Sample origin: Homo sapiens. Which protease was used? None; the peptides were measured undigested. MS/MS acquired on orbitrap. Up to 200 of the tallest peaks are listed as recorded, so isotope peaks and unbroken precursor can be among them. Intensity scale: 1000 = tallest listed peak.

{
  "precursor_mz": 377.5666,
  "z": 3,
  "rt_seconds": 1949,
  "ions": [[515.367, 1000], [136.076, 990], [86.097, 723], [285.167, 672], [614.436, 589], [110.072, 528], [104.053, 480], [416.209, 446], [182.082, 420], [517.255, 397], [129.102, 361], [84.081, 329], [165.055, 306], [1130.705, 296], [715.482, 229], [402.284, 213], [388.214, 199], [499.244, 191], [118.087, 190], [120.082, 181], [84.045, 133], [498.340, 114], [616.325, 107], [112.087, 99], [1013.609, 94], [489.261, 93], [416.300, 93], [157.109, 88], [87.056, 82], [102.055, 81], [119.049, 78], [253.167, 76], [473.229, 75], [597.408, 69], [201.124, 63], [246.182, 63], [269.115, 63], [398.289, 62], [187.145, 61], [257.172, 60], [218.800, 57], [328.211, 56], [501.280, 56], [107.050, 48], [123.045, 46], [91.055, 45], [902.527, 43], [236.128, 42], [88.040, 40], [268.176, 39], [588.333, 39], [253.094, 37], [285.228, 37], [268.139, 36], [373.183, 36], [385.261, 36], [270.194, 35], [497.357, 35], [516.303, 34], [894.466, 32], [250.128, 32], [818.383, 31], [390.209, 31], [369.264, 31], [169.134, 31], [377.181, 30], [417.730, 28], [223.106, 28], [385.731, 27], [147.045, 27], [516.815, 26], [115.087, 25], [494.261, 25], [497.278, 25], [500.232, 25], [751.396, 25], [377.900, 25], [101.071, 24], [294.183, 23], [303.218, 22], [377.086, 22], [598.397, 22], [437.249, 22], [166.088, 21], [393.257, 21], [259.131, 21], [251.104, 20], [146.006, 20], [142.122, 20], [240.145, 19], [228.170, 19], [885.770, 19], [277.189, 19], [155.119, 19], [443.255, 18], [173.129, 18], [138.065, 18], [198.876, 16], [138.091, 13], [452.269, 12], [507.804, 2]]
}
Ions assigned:
118.087,y1
246.182,y2
402.284,y3
515.367,y4
614.436,y5
715.482,y6
285.167,b2
416.209,b3
517.255,b4
259.131,b4++
616.325,b5
443.255,b7++
1013.609,b8
228.170,y2-H2O
385.261,y3-NH3
497.357,y4-H2O
498.340,y4-NH3
597.408,y5-NH3
268.139,b2-NH3
499.244,b4-H2O
500.232,b4-NH3
250.128,b4-H2O++
257.172,a2
388.214,a3
489.261,a4
588.333,a5
173.129,internal TV-CO
201.124,internal TV
270.194,internal IR
369.264,internal VIR
398.289,internal IRK
84.045,immonium Q-NH3
84.081,immonium K-NH3
86.097,immonium L/I
101.071,immonium Q
104.053,immonium M
112.087,immonium R-NH3
Plausible peptides:
- RQMTVIRKV [0.99]
Modified residues: none
Chemical formula: C48H91N17O12S
Explained intensity: 58%
Bond coverage: 7 of 8
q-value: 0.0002
From protein: Large ribosomal subunit protein mL49 (MRPL49, Q13405)
Protein's organism: Homo sapiens
Neutral mass: 1129.678 Da
Residues the ladder does not order: R1-Q2